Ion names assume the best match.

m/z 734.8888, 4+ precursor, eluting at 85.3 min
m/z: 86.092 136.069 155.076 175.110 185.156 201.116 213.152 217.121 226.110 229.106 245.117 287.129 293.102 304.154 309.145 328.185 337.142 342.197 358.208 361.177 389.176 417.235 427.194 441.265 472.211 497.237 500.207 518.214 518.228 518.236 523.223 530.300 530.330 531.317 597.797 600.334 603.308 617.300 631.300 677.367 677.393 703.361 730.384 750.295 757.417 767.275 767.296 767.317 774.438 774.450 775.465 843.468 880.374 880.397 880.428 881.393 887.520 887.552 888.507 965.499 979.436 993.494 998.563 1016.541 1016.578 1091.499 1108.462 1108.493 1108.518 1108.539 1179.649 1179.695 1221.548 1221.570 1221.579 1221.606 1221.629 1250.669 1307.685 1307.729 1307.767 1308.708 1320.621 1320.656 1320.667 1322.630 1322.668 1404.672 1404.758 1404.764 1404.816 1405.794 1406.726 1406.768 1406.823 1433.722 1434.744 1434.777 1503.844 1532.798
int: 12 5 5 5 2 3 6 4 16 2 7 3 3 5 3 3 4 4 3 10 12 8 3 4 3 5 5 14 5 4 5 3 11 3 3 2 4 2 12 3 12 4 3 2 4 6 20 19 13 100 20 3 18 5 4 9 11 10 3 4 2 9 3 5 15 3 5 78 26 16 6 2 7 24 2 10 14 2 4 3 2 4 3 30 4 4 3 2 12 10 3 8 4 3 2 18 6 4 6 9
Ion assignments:
530.330  y4
677.393  y5 +F
774.450  y6 +P
887.520  y7 +L
1016.578  y8 +E
1179.649  y9 +Y
1250.669  y10 +A
1307.685  y11 +G
1404.758  y12 +P
1503.844  y13 +V
767.317  b7
880.397  b8 +L
993.494  b9 +L
497.237  b9^2
1108.493  b10 +D
1221.579  b11 +I
1320.656  b12 +V
1433.722  b13 +L
1532.798  b14 +V
757.417  y6-17
998.563  y8-18
750.295  b7-17
1308.708  b24-17^2
730.384  precursor-18^4
328.185  int(DIV)
600.334  int(PFILE)
Potential peptides: {"RHGGDEDLLDIVLVPGAYELPFILER": 0.50, "RHGGDEDLLDLVLVPGAYELPFILER": 0.50}
Leucine and isoleucine cannot be told apart here.
Measured neutral mass: 2935.526 Da

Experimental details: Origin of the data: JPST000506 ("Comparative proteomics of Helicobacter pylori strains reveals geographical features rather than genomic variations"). The sample: organism: Helicobacter pylori. The enzyme used for digestion was trypsin.